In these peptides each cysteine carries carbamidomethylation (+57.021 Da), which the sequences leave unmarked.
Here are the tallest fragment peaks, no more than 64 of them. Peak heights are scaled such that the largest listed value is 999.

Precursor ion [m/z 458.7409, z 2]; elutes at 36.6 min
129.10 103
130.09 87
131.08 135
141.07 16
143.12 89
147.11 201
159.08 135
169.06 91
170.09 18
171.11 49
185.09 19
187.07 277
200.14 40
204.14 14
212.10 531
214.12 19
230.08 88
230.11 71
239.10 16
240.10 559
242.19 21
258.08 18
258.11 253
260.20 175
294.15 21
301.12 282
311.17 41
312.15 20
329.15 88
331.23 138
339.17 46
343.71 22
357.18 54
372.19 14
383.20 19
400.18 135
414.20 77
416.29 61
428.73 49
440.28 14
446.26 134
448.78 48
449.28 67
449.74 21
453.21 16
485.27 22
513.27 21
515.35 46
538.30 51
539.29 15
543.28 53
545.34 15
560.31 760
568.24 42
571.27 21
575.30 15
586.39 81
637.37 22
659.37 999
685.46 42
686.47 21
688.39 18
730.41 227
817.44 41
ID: (ac)-GSAVNDALK, probability 0.99
Modifications: acetylation on the N-terminus
Formula: C38H65N11O15
Calculated monoisotopic mass: 915.4662 Da
Organism: Homo sapiens
Peak assignments:
129.10 103 y1-H2O
130.09 87 y1-NH3
131.08 135 ?
141.07 16 ?
143.12 89 internal AV-CO
147.11 201 y1
159.08 135 a2
169.06 91 b2-H2O
170.09 18 ?
171.11 49 internal AV
185.09 19 ?
187.07 277 b2
200.14 40 ?
204.14 14 ?
212.10 531 ?
214.12 19 internal VN
230.08 88 internal ND
230.11 71 a3
239.10 16 ?
240.10 559 b3-H2O
242.19 21 y2-H2O
258.08 18 ?
258.11 253 b3
260.20 175 y2
294.15 21 ?
301.12 282 internal NDA
311.17 41 ?
312.15 20 ?
329.15 88 internal VND
331.23 138 y3
339.17 46 b4-H2O
343.71 22 ?
357.18 54 b4
372.19 14 internal SAVN
383.20 19 ?
400.18 135 internal AVND
414.20 77 internal NDAL
416.29 61 ?
428.73 49 ?
440.28 14 ?
446.26 134 y4
448.78 48 ?
449.28 67 ?
449.74 21 parent-H2O^2+
453.21 16 b5-H2O
485.27 22 ?
513.27 21 ?
515.35 46 ?
538.30 51 ?
539.29 15 ?
543.28 53 y5-NH3
545.34 15 ?
560.31 760 y5
568.24 42 b6-H2O
571.27 21 ?
575.30 15 ?
586.39 81 ?
637.37 22 ?
659.37 999 y6
685.46 42 ?
686.47 21 ?
688.39 18 ?
730.41 227 y7
817.44 41 y8

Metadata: The sample comes from Homo sapiens. The technique used to fragment the peptides was HCD.